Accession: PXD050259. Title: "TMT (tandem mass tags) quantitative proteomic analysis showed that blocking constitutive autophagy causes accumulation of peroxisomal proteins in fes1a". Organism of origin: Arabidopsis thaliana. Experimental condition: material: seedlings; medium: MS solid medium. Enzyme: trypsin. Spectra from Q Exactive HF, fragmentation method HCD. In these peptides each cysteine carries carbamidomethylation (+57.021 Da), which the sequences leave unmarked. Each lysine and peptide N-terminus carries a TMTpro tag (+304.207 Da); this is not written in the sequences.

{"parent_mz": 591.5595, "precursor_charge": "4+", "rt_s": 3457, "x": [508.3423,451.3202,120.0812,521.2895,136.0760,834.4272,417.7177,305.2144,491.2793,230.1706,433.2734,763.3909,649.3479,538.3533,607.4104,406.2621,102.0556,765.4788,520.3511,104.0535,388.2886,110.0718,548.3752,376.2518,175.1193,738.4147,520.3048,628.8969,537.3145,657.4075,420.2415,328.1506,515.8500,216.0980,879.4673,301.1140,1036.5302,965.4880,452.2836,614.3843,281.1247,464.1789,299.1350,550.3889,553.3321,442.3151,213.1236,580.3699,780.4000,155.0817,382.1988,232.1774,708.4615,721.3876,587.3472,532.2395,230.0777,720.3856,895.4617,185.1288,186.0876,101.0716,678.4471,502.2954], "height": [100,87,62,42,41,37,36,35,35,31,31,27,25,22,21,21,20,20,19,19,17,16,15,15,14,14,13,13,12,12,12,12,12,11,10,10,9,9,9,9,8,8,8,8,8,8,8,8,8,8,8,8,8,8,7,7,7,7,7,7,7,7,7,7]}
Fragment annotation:
- 101.07: imm(Q)
- 102.06: imm(E)
- 104.05: imm(M)
- 136.08: imm(Y)
- 301.11: internal DNA
- 305.21: intact tag
- 433.27: b1
- 451.32: y1
- 464.18: internal AYDN
- 502.30: b2-H2O
- 508.34: y2
- 520.30: b2
- 607.41: y3
- 649.35: b3
- 678.45: y4
- 763.39: b4
- 765.48: y5
- 834.43: b5
Peptide call: QSENAMAYDNAVSAVGK - 0.99
PTMs: only the fixed ones
Calculated monoisotopic mass: 2362.2084 Da
Error: +0.2 ppm
Matched intensity: 44%
Backbone bonds with an ion: 10 of 16
Neutral mass: 2362.209 Da
Order not fixed by the main ion series: M6-V12